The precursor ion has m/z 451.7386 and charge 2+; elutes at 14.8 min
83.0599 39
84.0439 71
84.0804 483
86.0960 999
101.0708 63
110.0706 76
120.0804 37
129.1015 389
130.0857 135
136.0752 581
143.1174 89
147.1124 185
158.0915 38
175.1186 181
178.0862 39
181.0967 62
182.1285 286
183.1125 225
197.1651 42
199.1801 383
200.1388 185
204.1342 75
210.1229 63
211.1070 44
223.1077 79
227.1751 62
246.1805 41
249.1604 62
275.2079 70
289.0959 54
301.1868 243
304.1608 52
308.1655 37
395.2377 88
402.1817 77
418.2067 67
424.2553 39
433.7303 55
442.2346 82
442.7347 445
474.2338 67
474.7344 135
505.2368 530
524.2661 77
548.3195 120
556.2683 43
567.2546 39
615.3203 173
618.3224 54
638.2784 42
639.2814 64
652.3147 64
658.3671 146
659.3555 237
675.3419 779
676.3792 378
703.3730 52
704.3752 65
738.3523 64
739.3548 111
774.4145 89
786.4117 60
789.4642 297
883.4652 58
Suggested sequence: QVGLSNER
Confidence: 99%
Chemical formula: C36H63N13O14; Calculated monoisotopic mass: 901.4617 Da; Mass error: +1.0 ppm; Matched intensity: 36%; Backbone bonds with an ion: 7 of 7; Protein: EF hand domain-containing protein (TGME49_216620, A0A125YJZ8); Residues: 3392-3399; Residues the ladder does not order: none
Ions assigned: 175.1186 [y1]; 304.1608 [y2]; 418.2067 [y3]; 505.2368 [y4]; 618.3224 [y5]; 675.3419 [y6]; 774.4145 [y7]; 158.0915 [y1-NH3]; 210.1229 [b2-H2O]; 211.1070 [b2-NH3]; 101.0708 [a1]; 200.1388 [a2]; 442.7347 [p-H2O²⁺]; 84.0439 [immonium E-H2O]; 86.0960 [immonium L/I]

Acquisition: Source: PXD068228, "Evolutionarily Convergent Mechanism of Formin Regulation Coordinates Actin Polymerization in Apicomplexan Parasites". The sample was obtained from Toxoplasma gondii ME49. Sample conditions: strain: ME49; extract: in-gel tryptic digest. The protease used was trypsin. Data were collected on Orbitrap Eclipse.